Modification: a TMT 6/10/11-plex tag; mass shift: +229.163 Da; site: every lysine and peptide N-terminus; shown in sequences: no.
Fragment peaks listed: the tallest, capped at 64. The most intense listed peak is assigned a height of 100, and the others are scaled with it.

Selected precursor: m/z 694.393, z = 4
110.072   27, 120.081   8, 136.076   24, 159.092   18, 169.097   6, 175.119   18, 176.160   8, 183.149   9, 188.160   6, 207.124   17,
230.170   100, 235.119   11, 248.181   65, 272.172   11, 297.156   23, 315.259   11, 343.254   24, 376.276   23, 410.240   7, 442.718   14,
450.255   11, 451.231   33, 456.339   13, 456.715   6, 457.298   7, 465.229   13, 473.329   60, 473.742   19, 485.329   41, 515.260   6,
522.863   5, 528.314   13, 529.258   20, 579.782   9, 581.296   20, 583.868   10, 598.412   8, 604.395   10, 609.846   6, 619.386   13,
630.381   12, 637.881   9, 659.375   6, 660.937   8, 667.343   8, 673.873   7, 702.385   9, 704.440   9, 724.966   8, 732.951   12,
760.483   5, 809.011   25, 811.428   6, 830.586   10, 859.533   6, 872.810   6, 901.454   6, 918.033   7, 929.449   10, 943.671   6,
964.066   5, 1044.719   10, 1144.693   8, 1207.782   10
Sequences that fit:
1) YGMNPHQTPAQLYTLKPK | very high, 99%
Modifications: only the fixed ones
Theoretical neutral mass: 2773.5558 Da
Bond coverage: 14 of 17
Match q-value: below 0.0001
Observed mass: 2773.543 Da
Assigned peaks: [(230.170, "tag ion"), (473.329, "y(2)"), (110.072, "imm H"), (809.011, "y(10)++"), (136.076, "imm Y"), (297.156, "int(PAQ)"), (376.276, "y(1)"), (581.296, "b(3)"), (529.258, "b(7)++"), (465.229, "b(6)++"), (450.255, "b(2)"), (1207.782, "y(6)"), (604.395, "y(6)++"), (1044.719, "y(5)"), (929.449, "b(6)"), (830.586, "y(3)"), (579.782, "b(8)++"), (660.937, "y(7)++"), (724.966, "y(8)++"), (410.240, "int(PAQL)"), (943.671, "y(4)"), (859.533, "y(11)++"), (456.715, "b(6)-NH3++"), (901.454, "a(6)"), (760.483, "y(9)++"), (522.863, "y(5)++")]

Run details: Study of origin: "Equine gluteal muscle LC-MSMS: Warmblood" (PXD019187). Organism: Equus caballus. Recorded for this sample: strain: Warmblood; material: gluteus medius muscle; mixed groups: myofibrillar myopathy and control horses in one TMT10 set; extract: RIPA buffer protein extract, tryptic peptides. Enzyme: trypsin. The instrument used was Q Exactive HF.